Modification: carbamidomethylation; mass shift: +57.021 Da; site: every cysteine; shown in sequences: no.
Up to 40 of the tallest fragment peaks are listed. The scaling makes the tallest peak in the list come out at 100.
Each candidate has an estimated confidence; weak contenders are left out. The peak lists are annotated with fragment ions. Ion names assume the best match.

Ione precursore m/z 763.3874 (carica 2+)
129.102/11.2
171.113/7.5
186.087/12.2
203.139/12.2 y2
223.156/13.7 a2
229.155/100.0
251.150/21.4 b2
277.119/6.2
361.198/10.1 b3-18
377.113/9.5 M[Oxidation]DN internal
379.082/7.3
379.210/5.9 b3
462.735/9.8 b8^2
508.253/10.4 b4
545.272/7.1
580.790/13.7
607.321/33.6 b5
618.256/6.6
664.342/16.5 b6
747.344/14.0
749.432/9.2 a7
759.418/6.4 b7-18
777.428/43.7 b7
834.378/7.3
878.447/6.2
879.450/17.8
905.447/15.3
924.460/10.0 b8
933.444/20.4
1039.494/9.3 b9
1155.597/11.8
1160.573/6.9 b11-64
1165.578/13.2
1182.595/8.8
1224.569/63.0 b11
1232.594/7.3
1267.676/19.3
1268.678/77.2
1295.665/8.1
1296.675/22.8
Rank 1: HLQEVGLM[Oxidation]DNAVAL (secure, 99%)
Mods: oxidation on M8; Elemental formula: C65H108N18O22S; Calculated monoisotopic mass: 1524.7606 Da; Share of listed intensity explained: 41%; Backbone bonds with an ion: 10 of 13; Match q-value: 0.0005; Protein match: SAM50-like protein gop-3 (gop-3, P46576); Organism: Caenorhabditis elegans; Precursor neutral mass: 1524.760 Da

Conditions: The sample originates from Caenorhabditis elegans. Digestion protease: chymotrypsin.